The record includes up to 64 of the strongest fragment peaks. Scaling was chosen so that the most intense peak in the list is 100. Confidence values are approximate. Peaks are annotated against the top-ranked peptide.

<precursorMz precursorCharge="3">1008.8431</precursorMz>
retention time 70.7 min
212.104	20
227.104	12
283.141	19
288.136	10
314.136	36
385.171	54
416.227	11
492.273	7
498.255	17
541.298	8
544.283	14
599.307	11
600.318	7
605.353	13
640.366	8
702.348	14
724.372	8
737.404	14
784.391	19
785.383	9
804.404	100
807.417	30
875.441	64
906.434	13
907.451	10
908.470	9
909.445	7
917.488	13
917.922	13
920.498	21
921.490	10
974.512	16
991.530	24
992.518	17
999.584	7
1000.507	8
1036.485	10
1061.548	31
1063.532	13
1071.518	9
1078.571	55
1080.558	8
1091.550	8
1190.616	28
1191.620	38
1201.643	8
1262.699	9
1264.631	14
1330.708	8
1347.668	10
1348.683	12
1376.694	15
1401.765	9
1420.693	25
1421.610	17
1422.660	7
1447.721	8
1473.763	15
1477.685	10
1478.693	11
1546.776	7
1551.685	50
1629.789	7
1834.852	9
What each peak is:
  492.273 y4
  605.353 y5
  807.417 y7
  920.498 y8
  991.530 y9
  1078.571 y10
  1262.699 y12
  1473.763 y14
  737.404 y14++
  1834.852 y17
  1071.518 y20++
  314.136 b3
  385.171 b4
  498.255 b5
  599.307 b6
  784.391 b8
  1091.550 b11
  1190.616 b12
  1420.693 b14
  1551.685 b15
  974.512 y9-NH3
  1061.548 y10-NH3
  909.445 y17-NH3++
  1347.668 y26-NH3++
  212.104 PN internal
  283.141 PNA internal
  1191.620 b12 M+1
Likeliest peptide: [+27.9949]-VADALTNAVAHVDDMPNALSALSDLHAHK, 0.90
Modifications: formylation on the N-terminus
Theoretical neutral mass: 3023.4771 Da
Intensity explained: 53%
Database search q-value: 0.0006
Observed mass: 3023.507 Da
Residues whose order the peaks leave open: V1-D3, N7-A8, A10-H11, P16-N17, A18-L19, S23-D24, H26-K29

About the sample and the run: Taxonomy: Homo sapiens. Recorded for this sample: material: kidney biopsy, formalin-fixed paraffin-embedded; clinical group: focal segmental glomerulosclerosis (children). The digesting enzyme was trypsin. Instrument: Q Exactive HF (fragmentation by HCD).